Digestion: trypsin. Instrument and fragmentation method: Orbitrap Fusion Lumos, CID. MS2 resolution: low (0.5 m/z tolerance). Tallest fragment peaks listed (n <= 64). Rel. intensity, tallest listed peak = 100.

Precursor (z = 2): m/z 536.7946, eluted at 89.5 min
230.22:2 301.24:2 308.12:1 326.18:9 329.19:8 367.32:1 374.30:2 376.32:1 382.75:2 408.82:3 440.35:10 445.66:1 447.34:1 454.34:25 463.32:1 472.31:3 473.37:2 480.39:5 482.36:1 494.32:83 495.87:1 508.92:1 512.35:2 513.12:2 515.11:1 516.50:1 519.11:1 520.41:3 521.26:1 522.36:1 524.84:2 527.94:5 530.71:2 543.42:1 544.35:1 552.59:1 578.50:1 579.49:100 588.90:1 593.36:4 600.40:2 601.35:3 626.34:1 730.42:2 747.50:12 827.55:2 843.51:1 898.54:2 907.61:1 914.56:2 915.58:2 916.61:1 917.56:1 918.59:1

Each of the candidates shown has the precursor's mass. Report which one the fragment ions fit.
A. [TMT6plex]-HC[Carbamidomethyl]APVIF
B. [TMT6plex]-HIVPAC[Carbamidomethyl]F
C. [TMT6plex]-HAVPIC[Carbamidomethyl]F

Answer: B
Matching the b and y ions to the spectrum gives 3 for A, 10 for B and 6 for C.

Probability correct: 98%
Annotation:
579.49	b3
494.32	y4
454.34	b6^2+
747.50	b5
326.18	y2
480.39	b2
527.94	precursor-H2O^2+
593.36	y5
374.30	b5^2+